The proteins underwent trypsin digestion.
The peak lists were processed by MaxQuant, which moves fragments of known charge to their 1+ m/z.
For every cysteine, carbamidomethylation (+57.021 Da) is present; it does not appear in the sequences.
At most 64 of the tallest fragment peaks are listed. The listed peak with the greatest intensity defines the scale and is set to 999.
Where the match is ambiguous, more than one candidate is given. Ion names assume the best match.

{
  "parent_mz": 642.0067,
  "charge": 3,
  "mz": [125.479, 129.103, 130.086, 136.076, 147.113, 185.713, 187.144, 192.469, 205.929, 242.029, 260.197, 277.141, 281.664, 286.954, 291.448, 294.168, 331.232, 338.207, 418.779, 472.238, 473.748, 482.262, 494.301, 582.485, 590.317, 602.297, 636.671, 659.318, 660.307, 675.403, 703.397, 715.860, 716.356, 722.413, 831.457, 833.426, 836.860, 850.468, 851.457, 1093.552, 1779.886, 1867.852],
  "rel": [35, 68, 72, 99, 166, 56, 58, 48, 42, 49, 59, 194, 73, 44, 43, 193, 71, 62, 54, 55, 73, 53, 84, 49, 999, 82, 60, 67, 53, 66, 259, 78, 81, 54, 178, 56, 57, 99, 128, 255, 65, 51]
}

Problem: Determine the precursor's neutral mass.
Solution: M = (m/z − 1.00728) × 3 = 1922.998 Da.

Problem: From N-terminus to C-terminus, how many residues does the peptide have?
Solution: It has 16 residues.

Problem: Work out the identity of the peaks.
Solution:
147.113	y1
260.197	y2
331.232	y3
494.301	y4
850.468	y7
1093.552	y9
294.168	b2
590.317	b5
703.397	b6
831.457	b7
473.748	b8++
602.297	b10++
659.318	b11++
715.860	b12++
129.103	y1-H2O
130.086	y1-NH3
277.141	b2-NH3
675.403	a6
136.076	Imm-Y
716.356	b12++ 13C

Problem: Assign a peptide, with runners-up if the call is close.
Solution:
1. HRPAQIQDQENIYAIK: very high

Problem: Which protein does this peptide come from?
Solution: G2/mitotic-specific cyclin-B1 (LOC113496715, A0A7E5VU40, Trichoplusia ni), residues 8 to 23.

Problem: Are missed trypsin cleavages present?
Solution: None present.

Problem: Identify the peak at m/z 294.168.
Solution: m/z: 294.168 | Ion: b2 | Description: the first 2 residues (HR), charge 1+